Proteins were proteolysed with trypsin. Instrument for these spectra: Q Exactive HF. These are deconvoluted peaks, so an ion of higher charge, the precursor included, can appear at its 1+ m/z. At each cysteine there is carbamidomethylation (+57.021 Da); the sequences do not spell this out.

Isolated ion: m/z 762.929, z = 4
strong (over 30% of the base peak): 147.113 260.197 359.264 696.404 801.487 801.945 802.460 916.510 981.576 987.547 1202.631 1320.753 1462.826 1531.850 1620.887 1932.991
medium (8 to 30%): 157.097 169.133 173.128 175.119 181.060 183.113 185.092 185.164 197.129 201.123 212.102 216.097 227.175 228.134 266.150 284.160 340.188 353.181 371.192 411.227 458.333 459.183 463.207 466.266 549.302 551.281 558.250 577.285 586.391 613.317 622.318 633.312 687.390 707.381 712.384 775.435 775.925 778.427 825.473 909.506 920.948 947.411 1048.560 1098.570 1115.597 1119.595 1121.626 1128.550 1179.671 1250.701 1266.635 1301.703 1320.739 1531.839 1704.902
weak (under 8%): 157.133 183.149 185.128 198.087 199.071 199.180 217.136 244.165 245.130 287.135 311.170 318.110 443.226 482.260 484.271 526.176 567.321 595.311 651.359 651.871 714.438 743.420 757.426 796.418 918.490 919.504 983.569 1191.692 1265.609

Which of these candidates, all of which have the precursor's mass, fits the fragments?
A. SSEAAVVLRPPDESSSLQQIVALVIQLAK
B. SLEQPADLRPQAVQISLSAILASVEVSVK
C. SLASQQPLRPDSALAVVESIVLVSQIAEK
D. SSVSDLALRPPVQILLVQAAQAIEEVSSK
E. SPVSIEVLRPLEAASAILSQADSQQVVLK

SPVSIEVLRPLEAASAILSQADSQQVVLK, choice E.

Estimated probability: 99%
Matched peaks: y1 147.113; y2 260.197; y3 359.264; y4 458.333; y5 586.391; y7 801.487; y8 916.510; y9 987.547; y10 1115.597; y11 1202.631; b2 185.092; b3 284.160; b4 371.192; b5 484.271; b6 613.317; b7 712.384; b8 825.473; b9 981.576; b11 1191.692; b12 1320.753; b13++ 696.404; b14 1462.826; b15++ 775.435; b16 1620.887; y10-NH3 1098.570; y10-H2O++ 549.302; b3-H2O 266.150; b4-H2O 353.181; b5-H2O 466.266; b6-H2O 595.311; b12-H2O++ 651.871; b13-H2O++ 687.390; b15-H2O 1531.850; b16-H2O++ 801.945; a2 157.097; int AI-CO 157.133; int PV-CO 169.133; int SI-CO 173.128; int SI-H2O 183.113; int AI 185.128; int PV 197.129; int SQ-H2O 198.087; int IL-CO 199.180; int SI 201.123; int SQ 216.097; int IL 227.175; int QV 228.134; int SQA 287.135; int PLE 340.188; int SQQV 443.226; int DSQQ 459.183; int PLEAA 482.260